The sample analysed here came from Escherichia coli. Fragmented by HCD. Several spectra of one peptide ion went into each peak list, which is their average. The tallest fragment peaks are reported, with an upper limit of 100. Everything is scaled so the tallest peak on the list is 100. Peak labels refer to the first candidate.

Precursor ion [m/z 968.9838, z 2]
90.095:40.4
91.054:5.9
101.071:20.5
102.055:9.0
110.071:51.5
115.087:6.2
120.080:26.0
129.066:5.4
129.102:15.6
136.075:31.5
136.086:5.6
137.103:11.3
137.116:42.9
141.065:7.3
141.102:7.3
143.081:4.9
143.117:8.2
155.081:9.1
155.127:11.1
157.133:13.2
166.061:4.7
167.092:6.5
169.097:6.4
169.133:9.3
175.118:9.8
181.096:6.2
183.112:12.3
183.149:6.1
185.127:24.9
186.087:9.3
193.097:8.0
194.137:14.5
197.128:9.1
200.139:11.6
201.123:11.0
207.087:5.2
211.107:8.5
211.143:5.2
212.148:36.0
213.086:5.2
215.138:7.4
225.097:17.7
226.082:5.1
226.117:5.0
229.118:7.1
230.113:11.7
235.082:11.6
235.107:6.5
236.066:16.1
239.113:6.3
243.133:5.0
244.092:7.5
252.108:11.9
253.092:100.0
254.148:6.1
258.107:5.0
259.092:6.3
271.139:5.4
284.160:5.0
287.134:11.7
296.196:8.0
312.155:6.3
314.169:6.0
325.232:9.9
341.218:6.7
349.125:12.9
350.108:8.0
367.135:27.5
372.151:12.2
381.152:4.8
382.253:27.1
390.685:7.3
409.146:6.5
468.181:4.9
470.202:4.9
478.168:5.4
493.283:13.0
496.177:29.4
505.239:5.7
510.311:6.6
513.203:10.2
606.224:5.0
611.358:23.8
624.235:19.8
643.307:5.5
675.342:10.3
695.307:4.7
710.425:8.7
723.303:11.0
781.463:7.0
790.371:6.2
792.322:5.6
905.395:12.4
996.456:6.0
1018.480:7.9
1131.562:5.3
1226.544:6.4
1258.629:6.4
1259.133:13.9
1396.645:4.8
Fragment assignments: 155.127 y1, 212.148 y2, 325.232 y3, 382.253 y4, 510.311 y5, 611.358 y6, 710.425 y7, 781.463 y8, 253.092 b2, 367.135 b3, 496.177 b4, 624.235 b5, 723.303 b6, 137.116 y1-18, 194.137 y2-18, 493.283 y5-17, 235.082 b2-18, 349.125 b3-18, 350.108 b3-17, 478.168 b4-18, 606.224 b5-18, 792.322 b7-18, 225.097 a2, 468.181 a4, 695.307 a6, 271.139 internal-AQA, 287.134 internal-TQG, 372.151 internal-NEQ, 381.152 internal-HNE, 101.071 immonium Q, 102.055 immonium E, 110.071 immonium H, 120.080 immonium F
Top hit: DHNEQVSFAQAVTQGLGK(+8) - very strong, 99%
Chemical formula: C76[13C]6H129N23[15N]2O29
Share of listed intensity explained: 51%
Protein match: Threonine synthase (thrC, P00934)
Protein positions: 8-25